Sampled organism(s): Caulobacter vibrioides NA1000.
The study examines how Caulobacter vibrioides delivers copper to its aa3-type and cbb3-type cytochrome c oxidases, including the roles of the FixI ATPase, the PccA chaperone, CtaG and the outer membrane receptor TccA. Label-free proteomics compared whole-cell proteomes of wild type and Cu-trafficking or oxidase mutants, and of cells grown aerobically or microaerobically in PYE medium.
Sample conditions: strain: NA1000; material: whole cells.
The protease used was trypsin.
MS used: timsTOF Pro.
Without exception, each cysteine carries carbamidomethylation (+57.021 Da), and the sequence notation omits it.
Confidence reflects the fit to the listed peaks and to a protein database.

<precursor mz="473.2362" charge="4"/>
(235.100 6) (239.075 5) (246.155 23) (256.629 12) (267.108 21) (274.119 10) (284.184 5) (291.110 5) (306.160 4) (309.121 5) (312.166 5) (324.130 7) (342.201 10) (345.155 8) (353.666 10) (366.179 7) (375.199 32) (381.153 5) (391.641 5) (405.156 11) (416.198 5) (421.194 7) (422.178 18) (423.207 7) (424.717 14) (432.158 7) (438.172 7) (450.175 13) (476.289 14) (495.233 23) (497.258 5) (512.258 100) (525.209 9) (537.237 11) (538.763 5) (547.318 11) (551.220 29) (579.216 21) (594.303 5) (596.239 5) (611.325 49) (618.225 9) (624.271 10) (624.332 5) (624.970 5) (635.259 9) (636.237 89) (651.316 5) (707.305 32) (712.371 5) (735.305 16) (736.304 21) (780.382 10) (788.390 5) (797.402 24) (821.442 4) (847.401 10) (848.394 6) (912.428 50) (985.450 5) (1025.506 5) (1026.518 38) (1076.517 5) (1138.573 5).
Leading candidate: QSNHEGVLIDWVHEAR (0.99)
Mods: none
Chemical formula: C82H124N26O26
Protein match: 3-dehydroquinate dehydratase (aroQ, B8GWN2)
Organism: Caulobacter vibrioides
Observed mass: 1888.916 Da
Annotated peaks: 246.16 = y2; 256.63 = y4^2+; 267.11 = internal-HE; 324.13 = internal-HEG; 342.20 = internal-LID; 366.18 = internal-VHE; 375.20 = y3; 381.15 = internal-NHE; 438.17 = internal-NHEG; 450.18 = b4-17; 495.23 = y4-17; 512.26 = y4; 579.22 = b5-17; 594.30 = y5-17; 596.24 = b5; 611.33 = y5; 635.26 = b6-18; 636.24 = b6-17; 712.37 = y12^2+; 735.31 = b7-17; 780.38 = y6-17; 797.40 = y6; 847.40 = b8-18; 848.39 = b8-17; 912.43 = y7; 1025.51 = y8